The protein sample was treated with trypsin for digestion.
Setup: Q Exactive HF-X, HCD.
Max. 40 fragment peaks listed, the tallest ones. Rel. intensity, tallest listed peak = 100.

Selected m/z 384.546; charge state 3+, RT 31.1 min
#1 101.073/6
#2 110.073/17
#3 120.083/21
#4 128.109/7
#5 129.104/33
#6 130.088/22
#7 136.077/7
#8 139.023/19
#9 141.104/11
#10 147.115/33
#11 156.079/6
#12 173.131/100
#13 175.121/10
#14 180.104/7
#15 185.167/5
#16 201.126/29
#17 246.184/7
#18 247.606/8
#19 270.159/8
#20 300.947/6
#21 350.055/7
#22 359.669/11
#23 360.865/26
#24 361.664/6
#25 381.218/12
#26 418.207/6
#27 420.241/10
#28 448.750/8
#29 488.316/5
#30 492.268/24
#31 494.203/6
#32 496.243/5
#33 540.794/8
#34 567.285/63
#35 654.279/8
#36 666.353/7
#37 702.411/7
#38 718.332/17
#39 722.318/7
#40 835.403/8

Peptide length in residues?
11 amino acid residues.

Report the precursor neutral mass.
It comes to 1150.616 Da, via (m/z − 1.00728) × 3.

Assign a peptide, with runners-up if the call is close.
{"APSGHDVELVK": "99%"}

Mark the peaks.
147.115 -> y1, 129.104 -> y1-H2O, 360.865 -> y10³⁺, 492.268 -> y9²⁺, 130.088 -> y1-NH3, 110.073 -> imm H, 141.104 -> a2, 420.241 -> y7²⁺, 448.750 -> y8²⁺, 540.794 -> y10²⁺, 702.411 -> y6, 246.184 -> y2, 494.203 -> int PSGHD, 488.316 -> y4